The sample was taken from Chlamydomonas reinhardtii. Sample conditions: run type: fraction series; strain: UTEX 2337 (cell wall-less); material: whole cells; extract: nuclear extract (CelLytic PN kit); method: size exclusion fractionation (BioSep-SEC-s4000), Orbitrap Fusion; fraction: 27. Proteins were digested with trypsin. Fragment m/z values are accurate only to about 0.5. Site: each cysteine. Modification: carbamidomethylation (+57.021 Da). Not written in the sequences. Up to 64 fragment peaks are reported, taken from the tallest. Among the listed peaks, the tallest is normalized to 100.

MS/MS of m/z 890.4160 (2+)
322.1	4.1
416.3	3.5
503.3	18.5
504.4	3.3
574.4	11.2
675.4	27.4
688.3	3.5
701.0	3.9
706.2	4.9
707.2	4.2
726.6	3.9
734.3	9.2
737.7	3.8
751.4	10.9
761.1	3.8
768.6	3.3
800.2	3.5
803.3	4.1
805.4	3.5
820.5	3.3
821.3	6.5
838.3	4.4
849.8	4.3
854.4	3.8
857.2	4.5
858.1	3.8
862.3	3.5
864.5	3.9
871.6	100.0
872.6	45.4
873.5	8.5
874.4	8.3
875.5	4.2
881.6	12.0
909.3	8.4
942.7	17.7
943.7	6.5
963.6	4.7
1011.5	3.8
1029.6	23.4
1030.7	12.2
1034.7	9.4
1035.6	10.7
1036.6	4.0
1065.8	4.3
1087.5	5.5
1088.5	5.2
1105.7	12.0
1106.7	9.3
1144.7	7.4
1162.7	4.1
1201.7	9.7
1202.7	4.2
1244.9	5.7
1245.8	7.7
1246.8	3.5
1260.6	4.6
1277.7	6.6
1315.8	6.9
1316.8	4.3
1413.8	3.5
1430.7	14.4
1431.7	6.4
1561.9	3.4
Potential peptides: {"WYDNGDSAPVTASLQR": "99%"}
Mods: none; Theoretical neutral mass: 1778.8224 Da; Share of listed intensity explained: 73%; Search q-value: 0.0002; Source protein: Peptidase M11 gametolysin domain-containing protein (CHLRE_03g144564v5, A8J363); Organism: Chlamydomonas reinhardtii
Marked peaks: 416.3 -> y3, 503.3 -> y4, 574.4 -> y5, 675.4 -> y6, 871.6 -> y8, 942.7 -> y9, 1029.6 -> y10, 1144.7 -> y11, 1201.7 -> y12, 1315.8 -> y13, 1430.7 -> y14, 751.4 -> b6, 838.3 -> b7, 909.3 -> b8, 1105.7 -> b10, 1277.7 -> b12, 734.3 -> b6-NH3, 820.5 -> b7-H2O, 821.3 -> b7-NH3, 1087.5 -> b10-H2O, 1260.6 -> b12-NH3, 322.1 -> a2, 881.6 -> prec-H2O++, 504.4 -> y4 iso1, 872.6 -> y8 iso1, 943.7 -> y9 iso1, 1030.7 -> y10 iso1, 1106.7 -> b10 iso1, 1202.7 -> y12 iso1, 1316.8 -> y13 iso1, 1431.7 -> y14 iso1